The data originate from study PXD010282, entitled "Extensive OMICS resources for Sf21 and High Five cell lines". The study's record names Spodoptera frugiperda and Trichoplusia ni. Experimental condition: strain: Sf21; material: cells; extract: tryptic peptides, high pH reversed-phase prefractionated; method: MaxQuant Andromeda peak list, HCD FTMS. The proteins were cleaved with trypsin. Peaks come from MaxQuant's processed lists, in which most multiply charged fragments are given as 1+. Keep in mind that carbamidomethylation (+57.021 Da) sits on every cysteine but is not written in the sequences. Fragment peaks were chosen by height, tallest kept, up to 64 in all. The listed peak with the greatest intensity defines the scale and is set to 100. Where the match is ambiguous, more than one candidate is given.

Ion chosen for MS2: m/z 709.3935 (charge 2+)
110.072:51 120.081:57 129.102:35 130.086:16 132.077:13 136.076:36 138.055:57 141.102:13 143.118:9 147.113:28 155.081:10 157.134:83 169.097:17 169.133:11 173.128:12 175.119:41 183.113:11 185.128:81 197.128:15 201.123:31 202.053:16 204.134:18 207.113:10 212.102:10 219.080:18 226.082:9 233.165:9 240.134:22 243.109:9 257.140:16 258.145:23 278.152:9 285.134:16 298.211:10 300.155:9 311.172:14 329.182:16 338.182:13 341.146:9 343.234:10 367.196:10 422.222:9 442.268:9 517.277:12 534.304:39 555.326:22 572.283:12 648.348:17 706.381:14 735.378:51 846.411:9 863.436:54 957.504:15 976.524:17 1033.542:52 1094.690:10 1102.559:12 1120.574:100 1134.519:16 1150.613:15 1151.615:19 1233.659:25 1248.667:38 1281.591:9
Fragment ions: {"175.119": "y1 +R", "338.182": "y2 +Y", "534.304": "y4 +PV", "648.348": "y5 +N", "735.378": "y6 +S", "863.436": "y7 +Q", "976.524": "y8 +L", "1033.542": "y9 +G", "517.277": "y9^2", "1120.574": "y10 +S", "1233.659": "y11 +I", "185.128": "b2 +AI", "298.211": "b3 +I", "442.268": "b5 +SG", "846.411": "y7-NH3", "1102.559": "y10-H2O", "157.134": "a2", "169.133": "internal PV-CO", "173.128": "internal IS-CO", "183.113": "internal IS-H2O", "197.128": "internal PV", "201.123": "internal IS", "212.102": "internal NP", "240.134": "internal ISG-H2O", "258.145": "internal ISG", "311.172": "internal NPV", "329.182": "internal LQS", "136.076": "imm. Y"}
Candidates:
- AIISGLQSNPVYR - 0.99
Elemental formula: C63H104N18O19 | Calculated mass: 1416.7725 Da | Precursor mass error: -0.0 ppm | Cleavages seen: 10 of 12 | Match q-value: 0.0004 | Residues whose order the peaks leave open: A1-I2, P10-V11